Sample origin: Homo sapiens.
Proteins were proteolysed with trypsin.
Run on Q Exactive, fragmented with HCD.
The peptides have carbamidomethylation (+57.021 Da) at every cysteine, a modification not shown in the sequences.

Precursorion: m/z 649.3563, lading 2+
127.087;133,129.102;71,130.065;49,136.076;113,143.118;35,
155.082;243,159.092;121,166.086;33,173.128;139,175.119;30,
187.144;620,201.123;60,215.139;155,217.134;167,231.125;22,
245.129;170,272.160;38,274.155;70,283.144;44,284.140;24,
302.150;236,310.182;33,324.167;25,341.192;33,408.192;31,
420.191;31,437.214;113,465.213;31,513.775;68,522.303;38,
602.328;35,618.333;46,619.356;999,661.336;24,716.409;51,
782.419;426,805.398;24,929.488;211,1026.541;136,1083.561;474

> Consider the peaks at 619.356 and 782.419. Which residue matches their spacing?
The difference is 163.063, which corresponds to tyrosine (Y), residue mass 163.063.

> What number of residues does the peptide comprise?
Residues: 11.

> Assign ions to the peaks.
166.086 y1 +F; 522.303 y4 +SRL; 619.356 y5 +P; 310.182 y5++; 782.419 y6 +Y; 929.488 y7 +F; 1026.541 y8 +P; 513.775 y8++; 1083.561 y9 +G; 215.139 b2 +TL; 272.160 b3 +G; 602.328 y5-NH3; 661.336 b6-H2O; 187.144 a2; 127.087 int(GP-CO); 155.082 int(GP); 217.134 int(PF-CO); 245.129 int(PF); 302.150 int(GPF); 341.192 int(PSR); 408.192 int(PFY); 465.213 int(GPFY); 136.076 imm Y

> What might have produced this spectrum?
{"TLGPFYPSRLF": 0.99}

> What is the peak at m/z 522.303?
The identity of the m/z 522.303 peak is y4: the last 4 residues (SRLF), charge 1+.

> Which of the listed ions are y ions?
y1, y4, y5, y6, y7, y8 and y9.